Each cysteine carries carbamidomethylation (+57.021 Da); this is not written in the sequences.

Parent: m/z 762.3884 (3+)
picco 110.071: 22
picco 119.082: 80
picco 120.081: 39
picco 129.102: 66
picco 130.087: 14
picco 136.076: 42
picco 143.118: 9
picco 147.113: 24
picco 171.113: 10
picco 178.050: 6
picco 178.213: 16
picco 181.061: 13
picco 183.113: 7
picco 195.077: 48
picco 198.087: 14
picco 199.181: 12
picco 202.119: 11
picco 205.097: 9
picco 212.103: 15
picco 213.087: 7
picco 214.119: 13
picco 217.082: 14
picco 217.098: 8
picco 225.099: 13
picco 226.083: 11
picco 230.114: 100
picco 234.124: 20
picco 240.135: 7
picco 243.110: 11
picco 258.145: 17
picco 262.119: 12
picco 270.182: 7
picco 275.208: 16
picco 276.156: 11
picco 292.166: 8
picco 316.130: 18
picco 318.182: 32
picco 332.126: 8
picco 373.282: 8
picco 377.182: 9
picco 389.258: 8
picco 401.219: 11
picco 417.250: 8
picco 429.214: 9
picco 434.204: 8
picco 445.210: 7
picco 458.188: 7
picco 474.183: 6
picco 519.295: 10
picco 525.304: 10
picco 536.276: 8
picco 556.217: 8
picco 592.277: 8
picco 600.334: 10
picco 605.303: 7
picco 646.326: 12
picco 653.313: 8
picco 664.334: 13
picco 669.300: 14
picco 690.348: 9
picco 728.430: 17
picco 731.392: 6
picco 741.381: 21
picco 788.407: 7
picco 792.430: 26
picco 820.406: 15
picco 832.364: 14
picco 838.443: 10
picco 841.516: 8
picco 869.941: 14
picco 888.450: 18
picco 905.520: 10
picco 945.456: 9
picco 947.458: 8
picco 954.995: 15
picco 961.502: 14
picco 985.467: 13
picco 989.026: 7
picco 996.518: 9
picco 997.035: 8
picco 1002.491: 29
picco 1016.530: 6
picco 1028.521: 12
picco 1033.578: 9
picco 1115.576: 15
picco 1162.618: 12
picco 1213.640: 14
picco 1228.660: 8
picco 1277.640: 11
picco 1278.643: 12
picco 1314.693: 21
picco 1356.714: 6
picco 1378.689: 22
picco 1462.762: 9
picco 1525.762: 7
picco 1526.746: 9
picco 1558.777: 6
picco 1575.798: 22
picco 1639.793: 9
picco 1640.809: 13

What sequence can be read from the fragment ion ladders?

Converting the precursor at m/z 762.3884 (3+) to neutral mass gives 2284.143 Da.

For the y series, read from the C-terminus and start from water plus a proton (19.018):
y1 147.113: +128.095 = K
y2 276.156: +129.043 = E
y4 536.276: +260.120 = perhaps L/I + M(+15.99), or P + Y (order unknown)
y5 664.334: +128.058 = Q
y6 792.430: +128.096 = K
y7 905.520: +113.090 = L/I
y8 1033.578: +128.058 = Q
y9 1162.618: +129.040 = E
y10 1277.640: +115.022 = D
y11 1378.689: +101.049 = T
y12 1525.762: +147.073 = F
y13 1639.793: +114.031 = N
Between the last y ion and the whole peptide (MH+): 645.36 = a stretch of undetermined residues

b fragments, read from the N-terminus, starting with one proton (1.007):
b2 230.114: +229.107 = perhaps Q + T (order unknown)
b3 377.182: +147.068 = F
b4 434.204: +57.022 = G

Given the precursor mass, the b ion at 434.204 and the y ion at 1639.793 break bonds that are 212.16 apart: perhaps L/I + V (order unknown)

Reading, N- to C-terminus: [229.107 Da]FG[212.16 Da]NFTDEQLKQ[260.120 Da]EK (unresolved stretches are given as masses). L is written for L/I.

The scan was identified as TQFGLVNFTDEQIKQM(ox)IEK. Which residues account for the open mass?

The gap of 229.107 is TQ, calculated 229.106.
The gap of 212.16 is LV, calculated 212.152.
The gap of 260.120 is M(ox)I, calculated 260.119.
The whole peptide comes to 2284.141 Da, against 2284.143 measured.

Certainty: high
Fragment assignments: 120.081 is imm F, 129.102 is y1-H2O, 130.087 is y1-NH3, 147.113 is y1, 202.119 is a2, 212.103 is b2-H2O, 213.087 is b2-NH3, 230.114 is b2, 258.145 is y2-H2O, 270.182 is int. GLV, 276.156 is y2, 318.182 is int. FGL, 377.182 is b3, 417.250 is int. FGLV, 434.204 is b4, 474.183 is int. TDEQ, 536.276 is y4, 600.334 is y5-CH4SO, 646.326 is y5-H2O, 664.334 is y5, 728.430 is y6-CH4SO, 788.407 is y13-CH4SO^2, 792.430 is y6, 820.406 is y13^2, 841.516 is y7-CH4SO, 869.941 is y14^2, 905.520 is y7, 954.995 is y16^2, 996.518 is y17-CH4SO^2, 997.035 is y17-CH4SO^2 isotope, 1028.521 is y17^2, 1033.578 is y8, 1162.618 is y9, 1213.640 is y10-CH4SO, 1277.640 is y10, 1278.643 is y10 isotope, 1314.693 is y11-CH4SO, 1378.689 is y11, 1525.762 is y12, 1526.746 is y12 isotope, 1575.798 is y13-CH4SO, 1639.793 is y13, 1640.809 is y13 isotope